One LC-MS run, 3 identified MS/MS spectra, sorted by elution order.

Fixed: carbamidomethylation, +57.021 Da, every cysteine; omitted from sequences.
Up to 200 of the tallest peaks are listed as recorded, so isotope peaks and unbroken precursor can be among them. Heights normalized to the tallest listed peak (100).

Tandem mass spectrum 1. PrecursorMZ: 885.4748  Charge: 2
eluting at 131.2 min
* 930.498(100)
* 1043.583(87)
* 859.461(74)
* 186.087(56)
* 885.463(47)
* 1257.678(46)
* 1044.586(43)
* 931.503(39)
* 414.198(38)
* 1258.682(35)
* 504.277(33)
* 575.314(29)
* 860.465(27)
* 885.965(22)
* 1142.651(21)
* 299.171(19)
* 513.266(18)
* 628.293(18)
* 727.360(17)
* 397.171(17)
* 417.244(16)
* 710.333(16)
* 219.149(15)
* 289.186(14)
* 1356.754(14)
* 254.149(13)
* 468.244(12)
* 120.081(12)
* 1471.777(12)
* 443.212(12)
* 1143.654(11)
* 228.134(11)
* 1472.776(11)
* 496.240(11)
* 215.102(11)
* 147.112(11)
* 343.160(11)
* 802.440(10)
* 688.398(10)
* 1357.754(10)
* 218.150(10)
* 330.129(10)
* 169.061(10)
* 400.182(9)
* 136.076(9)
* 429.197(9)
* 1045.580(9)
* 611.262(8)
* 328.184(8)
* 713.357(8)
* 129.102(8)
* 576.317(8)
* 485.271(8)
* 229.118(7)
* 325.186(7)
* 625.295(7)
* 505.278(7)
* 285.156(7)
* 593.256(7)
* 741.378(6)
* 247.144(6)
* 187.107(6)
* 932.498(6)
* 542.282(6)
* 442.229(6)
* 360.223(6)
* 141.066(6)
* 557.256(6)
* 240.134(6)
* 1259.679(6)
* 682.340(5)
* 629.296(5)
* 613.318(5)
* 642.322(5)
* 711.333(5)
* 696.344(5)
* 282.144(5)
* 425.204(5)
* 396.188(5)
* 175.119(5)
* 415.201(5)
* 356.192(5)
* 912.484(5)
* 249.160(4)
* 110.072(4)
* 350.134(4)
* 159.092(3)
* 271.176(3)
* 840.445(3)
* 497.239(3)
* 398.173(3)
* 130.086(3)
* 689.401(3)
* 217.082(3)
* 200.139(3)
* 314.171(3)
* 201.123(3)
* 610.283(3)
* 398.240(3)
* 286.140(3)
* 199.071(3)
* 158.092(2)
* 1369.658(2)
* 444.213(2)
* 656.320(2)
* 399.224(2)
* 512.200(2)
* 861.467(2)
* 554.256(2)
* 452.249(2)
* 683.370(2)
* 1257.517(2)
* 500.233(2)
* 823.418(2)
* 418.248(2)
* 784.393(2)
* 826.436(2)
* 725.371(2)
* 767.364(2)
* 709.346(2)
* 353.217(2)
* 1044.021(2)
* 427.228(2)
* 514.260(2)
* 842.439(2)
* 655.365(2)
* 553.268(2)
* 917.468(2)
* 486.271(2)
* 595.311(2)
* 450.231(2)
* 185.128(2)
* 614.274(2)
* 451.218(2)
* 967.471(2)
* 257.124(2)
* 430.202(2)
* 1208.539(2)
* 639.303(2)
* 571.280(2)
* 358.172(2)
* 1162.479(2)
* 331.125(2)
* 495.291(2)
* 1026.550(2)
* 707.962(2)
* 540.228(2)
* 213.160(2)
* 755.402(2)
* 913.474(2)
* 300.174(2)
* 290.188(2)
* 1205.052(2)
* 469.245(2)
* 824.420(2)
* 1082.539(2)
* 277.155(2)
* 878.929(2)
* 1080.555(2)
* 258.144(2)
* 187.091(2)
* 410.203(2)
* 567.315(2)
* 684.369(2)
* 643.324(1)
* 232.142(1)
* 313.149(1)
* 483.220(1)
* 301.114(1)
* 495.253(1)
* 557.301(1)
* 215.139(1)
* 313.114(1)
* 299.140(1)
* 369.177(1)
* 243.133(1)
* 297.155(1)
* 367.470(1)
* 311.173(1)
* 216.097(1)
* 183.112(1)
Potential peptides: {"ANLDVDVIAGNIASGAAAK": "98%"}
Calculated monoisotopic mass: 1768.9319 Da
Explained peaks:
| m/z | ion |
|---|---|
| 129.102 | y1-H2O+ |
| 130.086 | y1-NH3+ |
| 147.112 | y1+ |
| 158.092 | a2+ |
| 169.061 | b2-NH3+ |
| 185.128 | internal-IA |
| 186.087 | b2+ |
| 187.091 | b2+ iso1 |
| 187.107 | internal-DV-CO |
| 200.139 | y2-H2O+ |
| 201.123 | y2-NH3+ |
| 213.160 | internal-VI |
| 215.102 | internal-DV |
| 216.097 | internal-ASG |
| 218.150 | y2+ |
| 228.134 | internal-NL |
| 229.118 | internal-LD |
| 271.176 | a3+ |
| 282.144 | b3-NH3+ |
| 285.156 | internal-GNI |
| 289.186 | y3+ |
| 290.188 | y3+ iso1 |
| 299.171 | b3+ |
| 300.174 | b3+ iso1 |
| 314.171 | internal-VDV |
| 328.184 | internal-LDV |
| 330.129 | internal-DVD |
| 343.160 | internal-NLD |
| 356.192 | internal-IAGN |
| 360.223 | y4+ |
| 396.188 | b4-H2O+ |
| 397.171 | b4-NH3+ |
| 398.173 | b4-NH3+ iso1 |
| 399.224 | internal-DVIA |
| 414.198 | b4+ |
| 415.201 | b4+ iso1 |
| 417.244 | y5+ |
| 418.248 | y5+ iso1 |
| 429.197 | internal-DVDV |
| 430.202 | internal-DVDV iso1 |
| 442.229 | internal-NLDV |
| 443.212 | internal-LDVD |
| 444.213 | internal-LDVD iso1 |
| 485.271 | a5+ |
| 486.271 | a5+ iso1 |
| 495.253 | b5-H2O+ |
| 496.240 | b5-NH3+ |
| 497.239 | b5-NH3+ iso1 |
| 504.277 | y6+ |
| 505.278 | y6+ iso1 |
| 513.266 | b5+ |
| 557.301 | y7-H2O+ |
| 575.314 | y7+ |
| 576.317 | y7+ iso1 |
| 610.283 | b6-H2O+ |
| 611.262 | b6-NH3+ |
| 628.293 | b6+ |
| 629.296 | b6+ iso1 |
| 688.398 | y8+ |
| 689.401 | y8+ iso1 |
| 709.346 | b7-H2O+ |
| 710.333 | b7-NH3+ |
| 711.333 | b7-NH3+ iso1 |
| 727.360 | b7+ |
| 802.440 | y9+ |
| 823.418 | b8-NH3+ |
| 824.420 | b8-NH3+ iso1 |
| 840.445 | b8+ |
| 842.439 | y10-NH3+ |
| 859.461 | y10+ |
| 860.465 | y10+ iso1 |
| 861.467 | y10+ iso2 |
| 912.484 | y11-H2O+ |
| 913.474 | y11-NH3+ |
| 930.498 | y11+ |
| 931.503 | y11+ iso1 |
| 932.498 | y11+ iso2 |
| 1026.550 | y12-NH3+ |
| 1043.583 | y12+ |
| 1044.586 | y12+ iso1 |
| 1082.539 | b11+ |
| 1142.651 | y13+ |
| 1143.654 | y13+ iso1 |
| 1257.678 | y14+ |
| 1258.682 | y14+ iso1 |
| 1259.679 | y14+ iso2 |
| 1356.754 | y15+ |
| 1357.754 | y15+ iso1 |
| 1471.777 | y16+ |
| 1472.776 | y16+ iso1 |

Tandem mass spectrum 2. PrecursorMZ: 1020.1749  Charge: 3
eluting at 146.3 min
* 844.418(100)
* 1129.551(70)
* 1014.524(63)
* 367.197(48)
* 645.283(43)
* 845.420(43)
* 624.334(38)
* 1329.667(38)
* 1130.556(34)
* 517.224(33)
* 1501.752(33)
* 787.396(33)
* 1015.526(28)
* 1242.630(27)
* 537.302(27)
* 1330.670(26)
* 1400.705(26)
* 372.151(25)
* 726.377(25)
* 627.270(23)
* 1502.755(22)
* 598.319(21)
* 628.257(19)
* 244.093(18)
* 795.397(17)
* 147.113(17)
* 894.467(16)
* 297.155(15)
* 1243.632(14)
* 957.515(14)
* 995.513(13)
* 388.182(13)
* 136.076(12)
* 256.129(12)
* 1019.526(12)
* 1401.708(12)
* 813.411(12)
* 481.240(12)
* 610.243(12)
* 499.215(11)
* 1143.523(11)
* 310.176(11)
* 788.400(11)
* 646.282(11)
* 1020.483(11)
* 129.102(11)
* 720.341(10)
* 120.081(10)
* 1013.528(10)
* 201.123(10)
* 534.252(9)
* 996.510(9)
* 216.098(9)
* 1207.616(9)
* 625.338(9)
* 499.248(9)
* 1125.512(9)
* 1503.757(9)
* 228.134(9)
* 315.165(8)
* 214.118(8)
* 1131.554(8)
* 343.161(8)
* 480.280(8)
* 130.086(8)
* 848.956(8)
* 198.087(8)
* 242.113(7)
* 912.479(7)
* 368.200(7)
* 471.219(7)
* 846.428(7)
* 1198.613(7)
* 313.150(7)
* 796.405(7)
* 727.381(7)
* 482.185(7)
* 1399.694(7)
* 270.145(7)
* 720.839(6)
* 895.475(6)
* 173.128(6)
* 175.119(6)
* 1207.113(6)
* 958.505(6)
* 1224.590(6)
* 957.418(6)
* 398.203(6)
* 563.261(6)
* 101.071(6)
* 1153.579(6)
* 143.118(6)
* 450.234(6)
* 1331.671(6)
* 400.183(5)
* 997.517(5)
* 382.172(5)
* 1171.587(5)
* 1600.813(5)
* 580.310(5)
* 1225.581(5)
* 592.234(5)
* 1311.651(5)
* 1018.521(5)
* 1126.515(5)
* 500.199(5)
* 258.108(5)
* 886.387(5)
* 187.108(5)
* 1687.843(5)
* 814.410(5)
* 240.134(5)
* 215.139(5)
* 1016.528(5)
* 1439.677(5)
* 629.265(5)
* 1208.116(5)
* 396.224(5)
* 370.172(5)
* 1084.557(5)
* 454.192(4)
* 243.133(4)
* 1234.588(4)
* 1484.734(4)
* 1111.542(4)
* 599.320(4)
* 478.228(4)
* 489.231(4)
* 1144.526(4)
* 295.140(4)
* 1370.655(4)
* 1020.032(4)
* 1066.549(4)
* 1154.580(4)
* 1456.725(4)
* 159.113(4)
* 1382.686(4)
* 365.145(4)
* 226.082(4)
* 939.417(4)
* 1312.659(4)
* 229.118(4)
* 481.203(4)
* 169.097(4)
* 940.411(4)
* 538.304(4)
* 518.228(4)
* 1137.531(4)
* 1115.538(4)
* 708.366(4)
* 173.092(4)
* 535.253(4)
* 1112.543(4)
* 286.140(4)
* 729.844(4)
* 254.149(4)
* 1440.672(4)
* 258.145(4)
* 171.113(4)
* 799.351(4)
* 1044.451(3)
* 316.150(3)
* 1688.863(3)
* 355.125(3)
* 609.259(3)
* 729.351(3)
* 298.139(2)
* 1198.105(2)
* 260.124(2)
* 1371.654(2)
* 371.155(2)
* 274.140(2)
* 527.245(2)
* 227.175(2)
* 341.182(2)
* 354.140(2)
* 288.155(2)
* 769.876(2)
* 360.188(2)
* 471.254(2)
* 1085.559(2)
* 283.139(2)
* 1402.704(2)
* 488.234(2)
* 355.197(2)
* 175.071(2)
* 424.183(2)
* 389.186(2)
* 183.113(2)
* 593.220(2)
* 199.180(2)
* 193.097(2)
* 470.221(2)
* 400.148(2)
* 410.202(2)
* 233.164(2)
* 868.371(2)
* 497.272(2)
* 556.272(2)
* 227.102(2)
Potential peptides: {"SSVNEQPGSASVVQSVSSSLNGIGYSGIGYK": "99%"}
Calculated monoisotopic mass: 3057.4891 Da
Explained peaks:
| m/z | ion |
|---|---|
| 101.071 | Q immonium |
| 129.102 | y1-H2O+ |
| 130.086 | y1-NH3+ |
| 136.076 | Y immonium |
| 143.118 | internal-GI-CO |
| 147.113 | y1+ |
| 159.113 | internal-SV-CO |
| 169.097 | internal-SV-H2O |
| 171.113 | internal-GI |
| 173.128 | internal-SL-CO |
| 175.071 | b2+ |
| 183.113 | internal-SL-H2O |
| 187.108 | internal-SV |
| 198.087 | internal-QS-H2O |
| 201.123 | internal-SL |
| 214.118 | internal-VN |
| 216.098 | internal-QS |
| 226.082 | internal-NE-H2O |
| 228.134 | internal-VQ |
| 240.134 | internal-ASV-H2O |
| 242.113 | internal-PGS |
| 244.093 | internal-NE |
| 256.129 | b3-H2O+ |
| 258.108 | internal-EQ |
| 258.145 | internal-ASV |
| 270.145 | internal-SSL-H2O |
| 274.140 | b3+ |
| 283.139 | internal-QPG |
| 288.155 | internal-SSL |
| 297.155 | internal-VQS-H2O |
| 310.176 | y2+ |
| 313.150 | internal-PGSA |
| 315.165 | internal-VQS |
| 343.161 | internal-VNE |
| 354.140 | internal-NEQ-H2O |
| 360.188 | a4+ |
| 365.145 | internal-GYSG |
| 367.197 | y3+ |
| 368.200 | y3+ iso1 |
| 370.172 | b4-H2O+ |
| 371.155 | b4-NH3+ |
| 372.151 | internal-NEQ |
| 388.182 | b4+ |
| 389.186 | b4+ iso1 |
| 400.183 | internal-PGSAS |
| 471.219 | internal-VNEQ |
| 480.280 | y4+ |
| 489.231 | a5+ |
| 499.215 | b5-H2O+ |
| 499.248 | y10-NH3++ |
| 500.199 | b5-NH3+ |
| 517.224 | b5+ |
| 518.228 | b5+ iso1 |
| 537.302 | y5+ |
| 538.304 | y5+ iso1 |
| 556.272 | y11-NH3++ |
| 624.334 | y6+ |
| 625.338 | y6+ iso1 |
| 627.270 | b6-H2O+ |
| 628.257 | b6-NH3+ |
| 629.265 | b6-NH3+ iso1 |
| 645.283 | b6+ |
| 646.282 | b6+ iso1 |
| 708.366 | y14++ |
| 787.396 | y7+ |
| 788.400 | y7+ iso1 |
| 799.351 | b8+ |
| 844.418 | y8+ |
| 845.420 | y8+ iso1 |
| 846.428 | y8+ iso2 |
| 868.371 | b9-H2O+ |
| 886.387 | b9+ |
| 939.417 | b10-H2O+ |
| 957.418 | b10+ |
| 1014.524 | y10+ |
| 1015.526 | y10+ iso1 |
| 1016.528 | y10+ iso2 |
| 1044.451 | b11+ |
| 1111.542 | y11-NH3+ |
| 1112.543 | y11-NH3+ iso1 |
| 1115.538 | a12+ |
| 1125.512 | b12-H2O+ |
| 1126.515 | b12-H2O+ iso1 |
| 1143.523 | b12+ |
| 1144.526 | b12+ iso1 |
| 1198.613 | y25-H2O++ |
| 1224.590 | b13-H2O+ |
| 1311.651 | y13-NH3+ |
| 1312.659 | y13-NH3+ iso1 |
| 1370.655 | b14+ |
| 1371.654 | b14+ iso1 |
| 1439.677 | b15-H2O+ |
| 1440.672 | b15-H2O+ iso1 |
| 1484.734 | y15-H2O+ |

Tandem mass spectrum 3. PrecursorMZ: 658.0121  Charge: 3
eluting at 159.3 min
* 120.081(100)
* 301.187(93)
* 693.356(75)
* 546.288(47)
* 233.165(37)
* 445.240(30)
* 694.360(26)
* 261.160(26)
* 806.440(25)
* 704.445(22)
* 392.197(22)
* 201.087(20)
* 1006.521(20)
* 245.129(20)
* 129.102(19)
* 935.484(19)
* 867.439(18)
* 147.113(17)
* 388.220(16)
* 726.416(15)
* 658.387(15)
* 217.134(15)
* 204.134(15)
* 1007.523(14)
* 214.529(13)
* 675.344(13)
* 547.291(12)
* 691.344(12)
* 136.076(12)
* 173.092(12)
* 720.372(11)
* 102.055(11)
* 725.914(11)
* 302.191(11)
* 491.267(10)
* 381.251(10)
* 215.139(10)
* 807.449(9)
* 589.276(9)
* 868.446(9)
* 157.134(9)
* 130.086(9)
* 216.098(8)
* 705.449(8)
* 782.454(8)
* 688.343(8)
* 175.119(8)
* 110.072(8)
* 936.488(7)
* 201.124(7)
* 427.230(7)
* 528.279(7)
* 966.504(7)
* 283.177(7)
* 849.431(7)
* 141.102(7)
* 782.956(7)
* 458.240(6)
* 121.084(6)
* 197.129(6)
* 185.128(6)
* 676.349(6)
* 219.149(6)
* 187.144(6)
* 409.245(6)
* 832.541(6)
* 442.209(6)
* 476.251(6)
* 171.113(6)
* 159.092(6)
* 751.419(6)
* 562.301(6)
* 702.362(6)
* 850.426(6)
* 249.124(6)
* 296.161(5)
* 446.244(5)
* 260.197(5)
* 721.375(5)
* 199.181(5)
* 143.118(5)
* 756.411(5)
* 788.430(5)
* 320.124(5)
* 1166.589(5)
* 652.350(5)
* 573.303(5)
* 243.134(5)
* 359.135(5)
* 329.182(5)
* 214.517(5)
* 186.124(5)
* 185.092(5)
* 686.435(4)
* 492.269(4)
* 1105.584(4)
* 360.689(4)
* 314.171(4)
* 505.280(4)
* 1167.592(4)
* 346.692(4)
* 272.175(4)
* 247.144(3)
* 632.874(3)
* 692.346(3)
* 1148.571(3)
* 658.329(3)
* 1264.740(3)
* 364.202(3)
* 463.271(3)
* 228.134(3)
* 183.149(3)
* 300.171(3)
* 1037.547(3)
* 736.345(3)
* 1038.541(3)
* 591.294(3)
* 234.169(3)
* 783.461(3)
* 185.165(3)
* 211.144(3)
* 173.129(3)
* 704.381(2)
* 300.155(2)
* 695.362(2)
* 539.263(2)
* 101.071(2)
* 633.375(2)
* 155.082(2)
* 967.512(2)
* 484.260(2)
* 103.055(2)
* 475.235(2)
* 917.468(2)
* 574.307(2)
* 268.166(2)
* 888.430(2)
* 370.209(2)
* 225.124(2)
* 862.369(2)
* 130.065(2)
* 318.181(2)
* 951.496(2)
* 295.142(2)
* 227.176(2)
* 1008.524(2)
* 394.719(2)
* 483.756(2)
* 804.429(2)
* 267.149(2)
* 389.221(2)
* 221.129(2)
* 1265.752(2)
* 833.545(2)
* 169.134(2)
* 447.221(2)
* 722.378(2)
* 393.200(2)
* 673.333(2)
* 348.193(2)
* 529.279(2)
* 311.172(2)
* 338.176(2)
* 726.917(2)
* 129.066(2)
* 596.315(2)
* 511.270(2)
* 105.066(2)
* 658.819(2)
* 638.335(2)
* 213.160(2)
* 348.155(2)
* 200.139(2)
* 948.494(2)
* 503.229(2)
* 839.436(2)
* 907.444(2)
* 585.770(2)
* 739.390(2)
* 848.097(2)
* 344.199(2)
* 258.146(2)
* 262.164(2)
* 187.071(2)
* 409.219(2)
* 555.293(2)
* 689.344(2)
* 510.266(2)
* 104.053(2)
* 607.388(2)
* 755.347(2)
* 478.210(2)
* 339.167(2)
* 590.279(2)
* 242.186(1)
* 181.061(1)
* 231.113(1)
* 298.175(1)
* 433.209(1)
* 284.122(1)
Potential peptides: {"FLSQPFFVAEIFTGSPGK": "99%"}
Calculated monoisotopic mass: 1971.0142 Da
Explained peaks:
| m/z | ion |
|---|---|
| 101.071 | Q immonium |
| 102.055 | E immonium |
| 120.081 | F immonium |
| 121.084 | F immonium iso1 |
| 129.102 | y1-H2O+ |
| 130.086 | y1-NH3+ |
| 143.118 | internal-VA-CO |
| 147.113 | y1+ |
| 155.082 | internal-PG |
| 171.113 | internal-VA |
| 173.092 | internal-AE-CO |
| 173.129 | internal-LS-CO |
| 185.092 | internal-SP |
| 186.124 | y2-H2O+ |
| 201.087 | internal-AE |
| 201.124 | internal-LS |
| 204.134 | y2+ |
| 215.139 | internal-EI-CO |
| 216.098 | internal-SQ |
| 217.134 | internal-PF-CO |
| 219.149 | internal-FV-CO |
| 221.129 | internal-FT-CO |
| 225.124 | internal-EI-H2O |
| 231.113 | internal-FT-H2O |
| 233.165 | a2+ |
| 234.169 | a2+ iso1 |
| 243.134 | internal-EI |
| 245.129 | internal-PF |
| 247.144 | internal-FV |
| 249.124 | internal-FT |
| 261.160 | b2+ |
| 262.164 | b2+ iso1 |
| 267.149 | internal-FF-CO |
| 283.177 | y3-H2O+ |
| 295.142 | internal-FF |
| 296.161 | internal-AEI-H2O |
| 300.155 | internal-VAE |
| 301.187 | y3+ |
| 302.191 | y3+ iso1 |
| 311.172 | internal-LSQ-H2O |
| 314.171 | internal-AEI |
| 318.181 | internal-FVA |
| 329.182 | internal-LSQ |
| 338.176 | y7-H2O++ |
| 348.193 | b3+ |
| 370.209 | y4-H2O+ |
| 388.220 | y4+ |
| 389.221 | y4+ iso1 |
| 392.197 | internal-PFF |
| 393.200 | internal-PFF iso1 |
| 394.719 | y8-H2O++ |
| 427.230 | y5-H2O+ |
| 445.240 | y5+ |
| 446.244 | y5+ iso1 |
| 447.221 | internal-FVAE |
| 458.240 | b4-H2O+ |
| 476.251 | b4+ |
| 491.267 | internal-PFFV |
| 492.269 | internal-PFFV iso1 |
| 528.279 | y6-H2O+ |
| 529.279 | y6-H2O+ iso1 |
| 546.288 | y6+ |
| 547.291 | y6+ iso1 |
| 555.293 | b5-H2O+ |
| 562.301 | internal-PFFVA |
| 573.303 | b5+ |
| 574.307 | b5+ iso1 |
| 675.344 | y7-H2O+ |
| 676.349 | y7-H2O+ iso1 |
| 691.344 | internal-PFFVAE |
| 692.346 | internal-PFFVAE iso1 |
| 693.356 | y7+ |
| 694.360 | y7+ iso1 |
| 695.362 | y7+ iso2 |
| 702.362 | b6-H2O+ |
| 720.372 | b6+ |
| 721.375 | b6+ iso1 |
| 722.378 | b6+ iso2 |
| 788.430 | y8-H2O+ |
| 806.440 | y8+ |
| 807.449 | y8+ iso1 |
| 849.431 | b7-H2O+ |
| 867.439 | b7+ |
| 868.446 | b7+ iso1 |
| 917.468 | y9-H2O+ |
| 935.484 | y9+ |
| 936.488 | y9+ iso1 |
| 948.494 | b8-H2O+ |
| 966.504 | b8+ |
| 967.512 | b8+ iso1 |
| 1006.521 | y10+ |
| 1007.523 | y10+ iso1 |
| 1008.524 | y10+ iso2 |
| 1037.547 | b9+ |
| 1105.584 | y11+ |
| 1148.571 | b10-H2O+ |
| 1166.589 | b10+ |
| 1167.592 | b10+ iso1 |

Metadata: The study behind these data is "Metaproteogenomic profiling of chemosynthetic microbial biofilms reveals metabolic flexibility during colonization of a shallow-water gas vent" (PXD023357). Sample details: organism: microbial mat metagenome (Epsilon- and Gammaproteobacteria); material: filamentous microbial biofilm; setting: shallow-water marine gas vent, about 3 m depth; extract: total protein, Laemmli buffer and urea, in-gel trypsin digest; method: label-free nanoLC-MS/MS, C18, Q Exactive HF, data-dependent acquisition. Proteins were cut into peptides with trypsin.